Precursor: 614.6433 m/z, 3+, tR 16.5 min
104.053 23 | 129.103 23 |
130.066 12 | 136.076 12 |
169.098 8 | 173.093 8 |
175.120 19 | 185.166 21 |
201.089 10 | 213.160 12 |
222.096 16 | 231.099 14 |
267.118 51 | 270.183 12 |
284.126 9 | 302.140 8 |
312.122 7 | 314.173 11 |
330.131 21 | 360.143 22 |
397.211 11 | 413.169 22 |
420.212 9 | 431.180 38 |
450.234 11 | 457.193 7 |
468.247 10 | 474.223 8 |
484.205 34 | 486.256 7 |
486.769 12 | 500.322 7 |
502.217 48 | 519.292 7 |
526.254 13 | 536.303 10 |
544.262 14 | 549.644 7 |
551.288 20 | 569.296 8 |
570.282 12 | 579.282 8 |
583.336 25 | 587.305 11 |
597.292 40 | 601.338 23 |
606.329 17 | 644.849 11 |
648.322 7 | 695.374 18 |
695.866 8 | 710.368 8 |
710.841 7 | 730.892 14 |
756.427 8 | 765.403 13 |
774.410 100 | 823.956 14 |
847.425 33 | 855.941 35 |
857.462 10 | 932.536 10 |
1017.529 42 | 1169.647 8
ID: MYSATLEQVKRDSGEK
Match probability: 90%
Lower-ranked matches: none
Molecular formula: C77H128N22O28S
Theoretical neutral mass: 1840.8989 Da
Precursor mass error: +5.0 ppm
Share of listed intensity explained: 31%
Protein match: Uncharacterized protein (DEACI_0572, A0A8S0VVP9)
Precursor neutral mass: 1840.908 Da
Order not fixed by the main ion series: L6-D12, S13-K16
Ions assigned: 420.212 -> y4 | 644.849 -> y11^2 | 695.374 -> y12^2 | 730.892 -> y13^2 | 774.410 -> y14^2 | 855.941 -> y15^2 | 129.103 -> y1-H2O | 765.403 -> y14-H2O^2 | 847.425 -> y15-NH3^2 | 267.118 -> a2 | 104.053 -> Imm-M | 136.076 -> Imm-Y

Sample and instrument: Source organism: Acididesulfobacillus acetoxydans. Sample conditions: strain: DSM 29876; material: cells; medium: anoxic basal medium with glycerol and yeast extract; time: mid-exponential phase; treatment: sulfate as electron acceptor (20 mM sulfate). Proteins were proteolysed with trypsin. Peptides were fragmented with HCD and the spectra were recorded on Orbitrap Exploris 480.